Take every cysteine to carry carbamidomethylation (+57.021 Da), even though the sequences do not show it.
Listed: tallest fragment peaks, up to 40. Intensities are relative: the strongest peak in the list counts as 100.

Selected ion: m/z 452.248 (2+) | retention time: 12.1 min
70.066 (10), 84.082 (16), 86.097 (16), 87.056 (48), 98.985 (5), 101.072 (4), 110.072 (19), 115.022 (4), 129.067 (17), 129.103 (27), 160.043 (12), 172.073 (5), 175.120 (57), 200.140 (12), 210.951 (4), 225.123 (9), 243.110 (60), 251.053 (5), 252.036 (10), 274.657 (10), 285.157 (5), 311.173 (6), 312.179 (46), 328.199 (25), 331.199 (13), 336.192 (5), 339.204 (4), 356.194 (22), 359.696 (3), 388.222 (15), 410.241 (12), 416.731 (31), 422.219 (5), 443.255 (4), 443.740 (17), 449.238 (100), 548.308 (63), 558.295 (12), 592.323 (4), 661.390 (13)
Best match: AGNLVHHR (very strong, 99%)
Modifications: none
Chemical formula: C38H62N16O10
Theoretical neutral mass: 902.4835 Da
Explained intensity: 78%
Cleavages seen: 7 of 7
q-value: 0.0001
Observed mass: 902.481 Da
Residues the ladder does not order: none
Explained peaks:
175.120	y1
312.179	y2
449.238	y3
548.308	y4
274.657	y4(2+)
661.390	y5
331.199	y5(2+)
388.222	y6(2+)
416.731	y7(2+)
129.067	b2
243.110	b3
356.194	b4
592.323	b6
101.072	a2
328.199	a4
443.740	p-NH3(2+)
172.073	internal GN
285.157	internal GNL
86.097	immonium L/I
87.056	immonium N
110.072	immonium H

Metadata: The sample originates from Arabidopsis thaliana. Sample conditions: strain: Col-0; material: flower buds. For digestion, trypsin was used. Instrument | Q Exactive.